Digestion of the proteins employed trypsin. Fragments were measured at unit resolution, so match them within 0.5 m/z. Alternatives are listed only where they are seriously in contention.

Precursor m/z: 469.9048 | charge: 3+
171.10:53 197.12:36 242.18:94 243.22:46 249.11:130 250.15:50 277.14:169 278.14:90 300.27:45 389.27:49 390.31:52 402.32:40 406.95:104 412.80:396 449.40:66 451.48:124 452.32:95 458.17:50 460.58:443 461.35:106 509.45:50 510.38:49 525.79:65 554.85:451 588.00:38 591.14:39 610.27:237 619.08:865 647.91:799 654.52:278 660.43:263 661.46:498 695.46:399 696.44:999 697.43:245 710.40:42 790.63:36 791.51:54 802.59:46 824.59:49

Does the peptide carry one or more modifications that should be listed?
Negative.

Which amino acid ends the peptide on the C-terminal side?
It is lysine (K).

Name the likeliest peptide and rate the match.
LGEPKYDLEESK
Match confidence: confident, 99%

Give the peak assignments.
b2 171.10, b3 300.27, b7++ 402.32, y9++ 554.85, b10++ 588.00, y10-H2O++ 610.27, y10++ 619.08, y11++ 647.91

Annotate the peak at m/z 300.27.
The signal at m/z 300.27 is annotated b3: the first 3 residues (LGE), charge 1+.

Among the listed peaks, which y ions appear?
y9, y10 and y11.